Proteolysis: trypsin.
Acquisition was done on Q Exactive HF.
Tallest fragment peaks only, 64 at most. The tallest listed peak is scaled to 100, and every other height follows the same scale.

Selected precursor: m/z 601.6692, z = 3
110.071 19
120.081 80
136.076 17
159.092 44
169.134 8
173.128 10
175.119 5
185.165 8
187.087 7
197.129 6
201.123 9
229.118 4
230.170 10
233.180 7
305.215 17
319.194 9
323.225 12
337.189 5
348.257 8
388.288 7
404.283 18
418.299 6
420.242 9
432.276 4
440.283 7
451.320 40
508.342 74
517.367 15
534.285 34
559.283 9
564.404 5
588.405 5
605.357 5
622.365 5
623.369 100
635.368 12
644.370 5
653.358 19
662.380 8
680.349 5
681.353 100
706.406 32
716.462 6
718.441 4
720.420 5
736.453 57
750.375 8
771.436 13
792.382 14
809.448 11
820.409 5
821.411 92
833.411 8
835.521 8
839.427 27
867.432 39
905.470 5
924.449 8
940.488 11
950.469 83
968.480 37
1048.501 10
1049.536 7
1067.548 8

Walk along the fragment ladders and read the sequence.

The precursor has m/z 601.6692 and charge 3+, which gives a neutral mass of 1801.986 Da.

y-ion series, C-terminus onward, starting at 19.018 (water plus a proton):
y1 451.320: +432.302 = K(+304.21)
y2 508.342: +57.022 = G
y3 623.369: +115.027 = D
y4 736.453: +113.084 = L/I
y5 835.521: +99.068 = V
From the final y ion to the whole peptide (MH+): 967.47 = unidentified residues

b ladder as read from the N-terminus, with a proton (1.007) as the base:
b1 420.242: +419.235 = D with the terminal +304.21
b ion 534.285: +114.043 = tentatively N, or G + G
b ion 681.353: +147.068 = F
b ion 867.432: +186.079 = W
b ion 968.480: +101.048 = T
b ion 1067.548: +99.068 = V

These steps get as far as [+304.2071]-D{114.043}FWTVLDGK[+304.2071], leaving the gaps open. L = Leu or Ile.

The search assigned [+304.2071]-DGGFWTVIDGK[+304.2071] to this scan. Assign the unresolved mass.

The gap of 114.043 is GG, calculated 114.043.
Total: 1801.986 Da calculated, 1801.986 Da from the precursor.

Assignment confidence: 0.99
Labelled peaks:
- y1, 451.32
- y2, 508.34
- y3, 623.37
- y4, 736.45
- y5, 835.52
- y8²⁺, 635.37
- b1, 420.24
- b3, 534.29
- b4, 681.35
- b5, 867.43
- b6, 968.48
- b7, 1067.55
- y3-H2O, 605.36
- y4-H2O, 718.44
- b6-H2O, 950.47
- b7-H2O, 1049.54
- a4, 653.36
- a6, 940.49
- int(TV-CO), 173.13
- int(TV), 201.12
- int(ID), 229.12
- immonium F, 120.08
- immonium W, 159.09
- intact tag, 305.22